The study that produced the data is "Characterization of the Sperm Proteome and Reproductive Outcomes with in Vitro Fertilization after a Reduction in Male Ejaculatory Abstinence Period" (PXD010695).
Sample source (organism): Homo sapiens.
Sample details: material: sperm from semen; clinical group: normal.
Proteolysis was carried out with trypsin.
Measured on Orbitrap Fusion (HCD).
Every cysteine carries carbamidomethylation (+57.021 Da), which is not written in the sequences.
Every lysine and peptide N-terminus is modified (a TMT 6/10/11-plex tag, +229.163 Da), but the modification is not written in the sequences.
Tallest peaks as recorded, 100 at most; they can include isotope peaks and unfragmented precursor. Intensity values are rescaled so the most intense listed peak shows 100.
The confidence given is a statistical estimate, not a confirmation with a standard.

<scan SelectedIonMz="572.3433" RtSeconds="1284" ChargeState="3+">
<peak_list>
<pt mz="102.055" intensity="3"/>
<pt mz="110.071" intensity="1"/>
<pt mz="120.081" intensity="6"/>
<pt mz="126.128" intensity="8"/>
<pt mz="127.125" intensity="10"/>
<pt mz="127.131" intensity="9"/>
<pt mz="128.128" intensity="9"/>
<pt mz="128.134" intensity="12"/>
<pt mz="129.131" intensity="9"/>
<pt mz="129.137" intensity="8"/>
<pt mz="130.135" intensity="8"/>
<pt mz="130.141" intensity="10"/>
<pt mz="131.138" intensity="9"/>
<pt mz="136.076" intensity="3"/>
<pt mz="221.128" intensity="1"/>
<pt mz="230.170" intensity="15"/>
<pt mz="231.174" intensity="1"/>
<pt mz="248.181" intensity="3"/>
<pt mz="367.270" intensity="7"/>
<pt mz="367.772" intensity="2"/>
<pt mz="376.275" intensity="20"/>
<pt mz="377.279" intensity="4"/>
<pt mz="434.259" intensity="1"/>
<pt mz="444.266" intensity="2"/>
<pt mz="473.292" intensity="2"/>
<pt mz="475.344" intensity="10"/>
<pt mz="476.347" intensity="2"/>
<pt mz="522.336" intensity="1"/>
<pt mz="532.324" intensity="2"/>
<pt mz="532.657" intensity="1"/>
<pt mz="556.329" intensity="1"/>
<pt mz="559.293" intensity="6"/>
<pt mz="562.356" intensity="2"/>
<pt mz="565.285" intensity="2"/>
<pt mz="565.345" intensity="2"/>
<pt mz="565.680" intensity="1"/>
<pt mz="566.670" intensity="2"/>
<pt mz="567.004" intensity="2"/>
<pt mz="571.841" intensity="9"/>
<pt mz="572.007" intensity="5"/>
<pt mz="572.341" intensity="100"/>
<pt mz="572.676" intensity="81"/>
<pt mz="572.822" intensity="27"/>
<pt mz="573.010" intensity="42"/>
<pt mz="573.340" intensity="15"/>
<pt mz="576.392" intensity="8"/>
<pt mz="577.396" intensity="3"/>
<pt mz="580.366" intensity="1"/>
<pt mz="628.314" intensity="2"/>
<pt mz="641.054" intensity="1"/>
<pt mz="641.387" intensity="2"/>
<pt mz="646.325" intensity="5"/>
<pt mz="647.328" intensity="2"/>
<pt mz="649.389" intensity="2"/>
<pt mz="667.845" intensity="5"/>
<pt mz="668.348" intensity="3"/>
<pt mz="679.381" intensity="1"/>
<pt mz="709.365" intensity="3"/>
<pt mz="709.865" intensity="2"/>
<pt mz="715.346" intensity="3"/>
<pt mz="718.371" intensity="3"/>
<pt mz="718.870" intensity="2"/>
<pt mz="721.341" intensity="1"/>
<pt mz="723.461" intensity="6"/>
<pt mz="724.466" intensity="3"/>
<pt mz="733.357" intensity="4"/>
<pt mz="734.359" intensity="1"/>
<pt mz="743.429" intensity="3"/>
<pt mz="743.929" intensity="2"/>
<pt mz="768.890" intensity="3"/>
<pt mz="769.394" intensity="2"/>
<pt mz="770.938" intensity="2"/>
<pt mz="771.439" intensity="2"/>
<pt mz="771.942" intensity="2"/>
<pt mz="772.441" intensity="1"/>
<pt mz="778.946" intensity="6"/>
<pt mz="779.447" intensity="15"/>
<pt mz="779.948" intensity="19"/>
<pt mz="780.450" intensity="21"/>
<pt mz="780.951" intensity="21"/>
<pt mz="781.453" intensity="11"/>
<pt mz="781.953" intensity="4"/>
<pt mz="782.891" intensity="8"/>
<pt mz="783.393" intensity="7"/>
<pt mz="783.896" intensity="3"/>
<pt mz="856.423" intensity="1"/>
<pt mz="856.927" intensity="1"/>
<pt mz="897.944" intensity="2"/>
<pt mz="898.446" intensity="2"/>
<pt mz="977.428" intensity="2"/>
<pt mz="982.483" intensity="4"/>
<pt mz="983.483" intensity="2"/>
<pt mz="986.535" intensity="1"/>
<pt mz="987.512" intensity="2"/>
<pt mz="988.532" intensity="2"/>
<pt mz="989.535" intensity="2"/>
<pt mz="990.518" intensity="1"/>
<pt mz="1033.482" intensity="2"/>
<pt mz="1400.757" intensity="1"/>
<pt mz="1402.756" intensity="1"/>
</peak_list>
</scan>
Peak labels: 376.275 = y1+ | 367.270 = y2++ | 532.324 = y5++ | 641.387 = y7++ | 434.259 = b2+ | 982.483 = b7+ | 566.670 = parent-NH3+++ | 572.341 = parent+++ | 120.081 = Imm-F | 230.170 = whole tag | 126.128 = reporter ion | 127.125 = reporter ion | 127.131 = reporter ion | 128.128 = reporter ion | 128.134 = reporter ion | 129.131 = reporter ion | 129.137 = reporter ion | 130.135 = reporter ion | 130.141 = reporter ion | 131.138 = reporter ion | 231.174 = whole tag isotope | 367.772 = y2++ isotope | 377.279 = y1+ isotope | 567.004 = parent-NH3+++ isotope | 572.676 = parent+++ isotope | 573.010 = parent+++ 2nd isotope | 573.340 = parent+++ 3rd isotope | 983.483 = b7+ isotope
Top hit: GFFANTDKK
Est. probability: 99%
Mods: only the fixed ones
Precursor error: +3.4 ppm
Intensity explained: 57%
From protein: Fibrous sheath-interacting protein 2 (FSIP2, Q5CZC0)
Observed mass: 1714.008 Da
Residues the ladder does not order: G1-F2, F3-A4, N5-D7
Probable second peptide in the scan: VDDSSEDKTEFTVK [z=4] - 444.266 = b2+ | 475.344 = y2+ | 559.293 = b3+ | 576.392 = y3+ | 646.325 = b4+ | 723.461 = y4+ | 733.357 = b5+ | 977.428 = b7+